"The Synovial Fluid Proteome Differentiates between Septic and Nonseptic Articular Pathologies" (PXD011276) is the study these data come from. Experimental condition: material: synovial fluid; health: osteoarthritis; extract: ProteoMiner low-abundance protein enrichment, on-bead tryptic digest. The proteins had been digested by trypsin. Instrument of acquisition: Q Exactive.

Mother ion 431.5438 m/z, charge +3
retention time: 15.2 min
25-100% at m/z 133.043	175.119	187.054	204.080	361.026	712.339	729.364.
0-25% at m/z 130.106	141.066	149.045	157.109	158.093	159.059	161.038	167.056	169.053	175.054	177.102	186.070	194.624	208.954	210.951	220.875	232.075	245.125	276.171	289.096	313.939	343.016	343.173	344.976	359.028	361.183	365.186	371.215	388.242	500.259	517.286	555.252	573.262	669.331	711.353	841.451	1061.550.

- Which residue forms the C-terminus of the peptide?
  R = arginine.

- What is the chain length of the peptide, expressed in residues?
  Peptide length = 11 residues.

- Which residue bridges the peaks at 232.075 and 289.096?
  Peak-to-peak difference 57.021; matches glycine (G), residue mass 57.021.

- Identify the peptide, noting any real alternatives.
    C[Carbamidomethyl]AGFKPDEGRR - 99%

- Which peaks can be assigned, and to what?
  * 133.043 = a1
* 157.109 = y1-H2O
* 158.093 = y1-NH3
* 175.119 = y1
* 194.624 = y3^2+
* 204.080 = a2
* 232.075 = b2
* 276.171 = internal-FK
* 289.096 = b3
* 343.173 = internal-EGR
* 365.186 = y6^2+
* 371.215 = y3-NH3
* 388.242 = y3
* 500.259 = y4-NH3
* 517.286 = y4
* 555.252 = internal-PDEGR
* 711.353 = y6-H2O
* 712.339 = y6-NH3
* 729.364 = y6
* 1061.550 = y9

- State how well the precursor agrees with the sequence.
  m/z calculated: 431.5437. Resulting error: +0.3 ppm.

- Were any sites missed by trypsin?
  Yes: after R10 (1 in all).

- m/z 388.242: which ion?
  The peak at m/z 388.242 is y3: the last 3 residues (GRR), charge 1+.